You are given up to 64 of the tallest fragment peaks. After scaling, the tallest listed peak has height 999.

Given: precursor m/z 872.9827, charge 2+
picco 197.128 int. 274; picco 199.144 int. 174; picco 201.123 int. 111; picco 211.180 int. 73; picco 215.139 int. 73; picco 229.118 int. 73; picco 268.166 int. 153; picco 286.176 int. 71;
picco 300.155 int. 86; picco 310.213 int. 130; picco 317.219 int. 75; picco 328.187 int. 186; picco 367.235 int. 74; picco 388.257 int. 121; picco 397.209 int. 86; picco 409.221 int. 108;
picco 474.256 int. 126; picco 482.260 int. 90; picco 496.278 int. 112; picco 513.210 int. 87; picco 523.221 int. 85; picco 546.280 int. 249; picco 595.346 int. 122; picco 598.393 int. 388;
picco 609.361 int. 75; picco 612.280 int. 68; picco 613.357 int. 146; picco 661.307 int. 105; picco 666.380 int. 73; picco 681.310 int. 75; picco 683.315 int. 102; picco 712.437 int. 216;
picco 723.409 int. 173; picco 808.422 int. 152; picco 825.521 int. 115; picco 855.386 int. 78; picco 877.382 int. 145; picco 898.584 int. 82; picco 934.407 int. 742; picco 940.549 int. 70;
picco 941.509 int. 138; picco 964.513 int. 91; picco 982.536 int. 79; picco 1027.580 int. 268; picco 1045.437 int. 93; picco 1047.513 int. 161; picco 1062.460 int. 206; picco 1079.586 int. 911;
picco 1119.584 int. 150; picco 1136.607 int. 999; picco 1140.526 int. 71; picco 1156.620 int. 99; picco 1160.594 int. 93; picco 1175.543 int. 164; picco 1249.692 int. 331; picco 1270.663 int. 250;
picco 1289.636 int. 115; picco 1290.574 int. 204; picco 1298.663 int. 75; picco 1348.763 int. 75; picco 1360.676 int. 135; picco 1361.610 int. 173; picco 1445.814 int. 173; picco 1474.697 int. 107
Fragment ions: 268.166 -> internal-LGP | 300.155 -> b3 | 310.213 -> internal-LPV | 367.235 -> internal-PVLG | 397.209 -> b4 | 496.278 -> b5 | 609.361 -> b6 | 666.380 -> b7 | 723.409 -> y14^2 | 982.536 -> y9 | 1079.586 -> y10 | 1119.584 -> y11-17 | 1136.607 -> y11 | 1249.692 -> y12 | 1348.763 -> y13 | 1445.814 -> y14
Top hit: GELPVLGPPLIEGSRPN [0.90]
Calculated mass: 1743.9519 Da
Precursor mass error: -0.6 ppm
Matched intensity: 34%
Bond coverage: 6 of 16
Organism: Saccharomyces cerevisiae
Measured neutral mass: 1743.951 Da
Termini: one end was not made by the enzyme

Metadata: The material is from Saccharomyces cerevisiae. The sample: material: affinity pull-down eluate. The protease here was trypsin. Acquired on Orbitrap Fusion Lumos. Peaks come from MaxQuant's processed lists, in which most multiply charged fragments are given as 1+.